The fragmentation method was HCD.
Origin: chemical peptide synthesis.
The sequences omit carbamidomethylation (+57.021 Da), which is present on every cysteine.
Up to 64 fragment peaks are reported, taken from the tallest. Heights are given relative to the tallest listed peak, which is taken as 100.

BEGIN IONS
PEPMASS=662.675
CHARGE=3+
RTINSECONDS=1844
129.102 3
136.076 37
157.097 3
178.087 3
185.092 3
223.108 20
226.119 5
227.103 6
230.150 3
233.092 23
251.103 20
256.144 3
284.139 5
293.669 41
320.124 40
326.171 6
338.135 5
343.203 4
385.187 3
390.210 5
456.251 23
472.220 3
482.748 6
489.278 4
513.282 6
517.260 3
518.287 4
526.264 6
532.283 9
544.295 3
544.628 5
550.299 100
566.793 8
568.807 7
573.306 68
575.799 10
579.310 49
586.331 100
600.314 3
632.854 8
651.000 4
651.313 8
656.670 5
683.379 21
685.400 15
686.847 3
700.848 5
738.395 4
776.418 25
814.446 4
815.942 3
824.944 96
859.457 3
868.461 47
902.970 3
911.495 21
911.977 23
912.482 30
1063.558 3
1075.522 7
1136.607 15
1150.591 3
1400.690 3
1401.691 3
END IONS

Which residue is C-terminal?
Arginine (R)

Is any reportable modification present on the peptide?
No.

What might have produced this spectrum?
  YSSPWTKPQPEVPVTNR (prob. 99%)

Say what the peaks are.
y3	390.210
y4	489.278
y5	586.331
y5^2	293.669
y6	685.400
y6^2	343.203
y7	814.446
y8	911.495
y8^2	456.251
y10	1136.607
y10^2	568.807
y11^2	632.854
y12^2	683.379
y13^2	776.418
y14^2	824.944
y14^3	550.299
y15^2	868.461
y15^3	579.310
y16^2	911.977
b2	251.103
b3	338.135
b9	1075.522
b11^2	651.313
b12	1400.690
b12^2	700.848
y14-H2O^2	815.942
y15-H2O^2	859.457
y16-H2O^2	902.970
b2-H2O	233.092
b3-H2O	320.124
a2	223.108
p-H2O^3	656.670
int. SP-CO	157.097
int. SP	185.092
int. PQ	226.119
int. PE	227.103
int. TK	230.150
int. PW-CO	256.144
int. PW	284.139
int. PEV	326.171
int. PWT	385.187
int. SPWT	472.220
int. PWTK	513.282
int. PWTKPQ	738.395
imm(Y)	136.076
y16^2 isotope	912.482
b12 isotope	1401.691